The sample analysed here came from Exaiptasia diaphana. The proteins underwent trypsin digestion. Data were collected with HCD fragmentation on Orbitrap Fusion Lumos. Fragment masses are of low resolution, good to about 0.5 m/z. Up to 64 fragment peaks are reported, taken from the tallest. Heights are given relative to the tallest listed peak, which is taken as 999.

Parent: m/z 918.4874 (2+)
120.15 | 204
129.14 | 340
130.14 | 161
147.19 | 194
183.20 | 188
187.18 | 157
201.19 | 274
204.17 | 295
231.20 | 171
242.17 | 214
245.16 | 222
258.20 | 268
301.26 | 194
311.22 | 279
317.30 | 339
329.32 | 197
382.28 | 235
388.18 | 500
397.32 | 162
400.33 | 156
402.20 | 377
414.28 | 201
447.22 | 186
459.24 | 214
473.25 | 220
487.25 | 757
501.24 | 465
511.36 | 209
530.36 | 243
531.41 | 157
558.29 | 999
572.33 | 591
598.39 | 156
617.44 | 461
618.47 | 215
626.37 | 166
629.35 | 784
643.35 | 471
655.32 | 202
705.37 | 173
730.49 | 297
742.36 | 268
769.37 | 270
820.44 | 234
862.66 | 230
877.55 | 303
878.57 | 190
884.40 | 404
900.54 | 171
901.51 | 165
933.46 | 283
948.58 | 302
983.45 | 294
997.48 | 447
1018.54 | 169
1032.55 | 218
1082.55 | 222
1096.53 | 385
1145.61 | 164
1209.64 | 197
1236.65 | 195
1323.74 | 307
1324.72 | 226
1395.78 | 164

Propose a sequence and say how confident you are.
LSIGAASC(cam)QAFISNVLGK [confident]

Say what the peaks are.
120.15 → imm F
129.14 → y1-H2O
147.19 → y1
183.20 → b2-H2O
187.18 → y2-NH3
201.19 → b2
204.17 → y2
317.30 → y3
414.28 → a5
530.36 → y5
617.44 → y6
618.47 → y6 isotope
730.49 → y7
742.36 → b8-H2O
877.55 → y8
878.57 → y8 isotope
948.58 → y9
1236.65 → y11
1323.74 → y12
1324.72 → y12 isotope

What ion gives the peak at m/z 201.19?
The peak at m/z 201.19 is the ion b2, which here means the first 2 residues (LS), charge 1+.

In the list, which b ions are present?
b2.